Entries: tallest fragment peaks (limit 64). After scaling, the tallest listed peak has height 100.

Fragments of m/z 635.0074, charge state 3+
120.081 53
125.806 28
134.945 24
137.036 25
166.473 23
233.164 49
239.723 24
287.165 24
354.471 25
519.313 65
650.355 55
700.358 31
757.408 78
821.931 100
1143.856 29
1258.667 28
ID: LFEDVFDGKVPERVPR, 0.90
Precursor error: +0.2 ppm; Bond coverage: 4 of 15; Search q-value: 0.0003; Protein match: Uroporphyrinogen decarboxylase (CPZ25_002775, A0A4P9C6Q8); Location: 16-31; Organism: Eubacterium maltosivorans; Measured neutral mass: 1902.000 Da; Order taken from the database: L1-F2, D4-V5, F6-D7, G8-R16
Interpreted peaks: 120.081: imm. F, 233.164: a2, 519.313: y9(2+), 650.355: y11(2+), 757.408: y13(2+), 821.931: y14(2+)

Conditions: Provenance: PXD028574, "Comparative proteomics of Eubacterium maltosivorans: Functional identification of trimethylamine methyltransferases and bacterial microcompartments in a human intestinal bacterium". Sampled organism(s): Eubacterium maltosivorans. Proteolysis: trypsin. The instrument in this experiment was Orbitrap Exploris 480; ions were fragmented by HCD.